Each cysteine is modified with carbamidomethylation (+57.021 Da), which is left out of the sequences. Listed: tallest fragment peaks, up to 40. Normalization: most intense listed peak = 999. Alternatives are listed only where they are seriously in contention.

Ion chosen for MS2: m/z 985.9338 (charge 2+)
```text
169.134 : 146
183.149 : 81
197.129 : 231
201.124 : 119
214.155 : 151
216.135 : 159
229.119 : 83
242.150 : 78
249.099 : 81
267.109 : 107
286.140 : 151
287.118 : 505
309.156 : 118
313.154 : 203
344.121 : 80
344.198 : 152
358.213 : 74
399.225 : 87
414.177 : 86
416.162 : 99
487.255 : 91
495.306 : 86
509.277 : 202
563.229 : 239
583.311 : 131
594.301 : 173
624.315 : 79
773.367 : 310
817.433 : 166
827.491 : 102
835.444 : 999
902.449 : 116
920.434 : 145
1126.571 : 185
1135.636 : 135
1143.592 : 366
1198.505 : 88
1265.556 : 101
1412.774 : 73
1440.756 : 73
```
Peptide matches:
#1 SKNNDFTEDFPIFEHM, probability 0.90
Mods: none
Chemical formula: C88H123N21O29S
Precursor mass error: +0.7 ppm
Explained intensity: 34%
Backbone bonds with an ion: 7 of 15
Protein's organism: Caenorhabditis elegans
Interpreted peaks:
216.135: b2
287.118: y2
313.154: b3-NH3
344.121: internal-NND
358.213: internal-FPI
414.177: internal-FEH
416.162: y3
487.255: internal-PIFE
563.229: y4
624.315: internal-PIFEH
773.367: y6
920.434: y7
1198.505: b10
1265.556: y10

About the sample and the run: Source species: Caenorhabditis elegans. Sample details: strain: syp-4::ha(ie29); gfp::cosa-1(meIs8); genotype: HA-tagged SYP-4, GFP-tagged COSA-1; material: meiotic nuclei from germline; time: young adult (48 hours after L1); medium: peptone-enriched nematode growth medium with E. coli OP50; treatment: bait: anti-HA antibody (SYP-4::HA); extract: anti-HA immunoprecipitation, in-gel digestion. Digestion protease: chymotrypsin.